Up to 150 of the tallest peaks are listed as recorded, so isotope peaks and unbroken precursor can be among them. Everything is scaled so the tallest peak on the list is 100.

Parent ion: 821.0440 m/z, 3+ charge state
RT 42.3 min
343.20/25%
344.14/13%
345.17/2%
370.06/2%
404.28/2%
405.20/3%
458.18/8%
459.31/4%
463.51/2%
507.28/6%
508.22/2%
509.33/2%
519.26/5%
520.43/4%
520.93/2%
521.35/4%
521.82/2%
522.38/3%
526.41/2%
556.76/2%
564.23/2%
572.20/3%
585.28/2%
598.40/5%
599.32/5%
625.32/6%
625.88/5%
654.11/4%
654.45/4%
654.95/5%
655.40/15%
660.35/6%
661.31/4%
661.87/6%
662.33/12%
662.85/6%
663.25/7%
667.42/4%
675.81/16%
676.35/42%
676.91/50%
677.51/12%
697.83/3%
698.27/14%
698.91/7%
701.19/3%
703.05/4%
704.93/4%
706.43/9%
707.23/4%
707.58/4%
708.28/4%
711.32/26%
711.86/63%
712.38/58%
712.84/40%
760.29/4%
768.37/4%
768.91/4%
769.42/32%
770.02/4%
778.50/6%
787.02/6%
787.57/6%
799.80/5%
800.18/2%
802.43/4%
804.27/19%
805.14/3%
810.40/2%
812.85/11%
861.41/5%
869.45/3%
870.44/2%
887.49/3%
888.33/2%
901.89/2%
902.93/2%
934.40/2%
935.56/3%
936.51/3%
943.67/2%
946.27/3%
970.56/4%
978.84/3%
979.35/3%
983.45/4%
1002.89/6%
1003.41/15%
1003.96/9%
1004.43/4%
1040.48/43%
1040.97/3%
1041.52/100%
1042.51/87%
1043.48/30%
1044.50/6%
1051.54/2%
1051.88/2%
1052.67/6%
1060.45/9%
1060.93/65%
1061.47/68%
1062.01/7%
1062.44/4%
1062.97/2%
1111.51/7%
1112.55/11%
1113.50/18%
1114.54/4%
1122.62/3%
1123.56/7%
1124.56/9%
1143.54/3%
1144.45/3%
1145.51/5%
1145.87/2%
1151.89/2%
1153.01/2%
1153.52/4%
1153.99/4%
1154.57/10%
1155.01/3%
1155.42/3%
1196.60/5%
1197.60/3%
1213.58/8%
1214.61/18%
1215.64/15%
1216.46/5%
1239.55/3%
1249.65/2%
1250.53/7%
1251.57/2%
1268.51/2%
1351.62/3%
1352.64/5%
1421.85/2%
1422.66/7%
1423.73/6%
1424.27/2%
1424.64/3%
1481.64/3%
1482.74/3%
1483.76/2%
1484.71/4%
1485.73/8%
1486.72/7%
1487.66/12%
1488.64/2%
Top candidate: [+304.2071]-SDQAYGDTAHAPGPESDDPAR
Confidence: 0.99
Formula: C96[13C]7H154N28[15N]2O40 | Monoisotopic mass: 2460.1114 Da | Error: -0.5 ppm
Peak identities: 343.20 y3, 458.18 y4, 507.28 b2, 508.22 b2 M+1, 675.81 b10^2+, 706.43 b4, 707.23 b4 M+1, 711.32 b11^2+ or y14^2+, 1040.48 y10, 1041.52 b7, 1060.45 b18^2+, 1111.51 y11, 1124.56 b8-18, 1213.58 b9

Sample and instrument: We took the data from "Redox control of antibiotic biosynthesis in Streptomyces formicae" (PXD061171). Species of origin: Streptomyces formicae. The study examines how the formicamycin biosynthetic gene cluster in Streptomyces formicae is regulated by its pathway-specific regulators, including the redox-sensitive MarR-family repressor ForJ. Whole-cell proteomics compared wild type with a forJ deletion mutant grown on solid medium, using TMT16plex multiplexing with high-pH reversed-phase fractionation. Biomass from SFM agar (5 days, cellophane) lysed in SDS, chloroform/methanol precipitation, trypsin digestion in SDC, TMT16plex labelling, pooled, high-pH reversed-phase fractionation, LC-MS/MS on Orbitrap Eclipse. Conditions of this sample: material: whole-cell biomass; medium: SFM agar; time: 5 days growth. Digestion: trypsin. These are CID spectra acquired on Orbitrap Eclipse. Fragment m/z values are accurate only to about 0.5.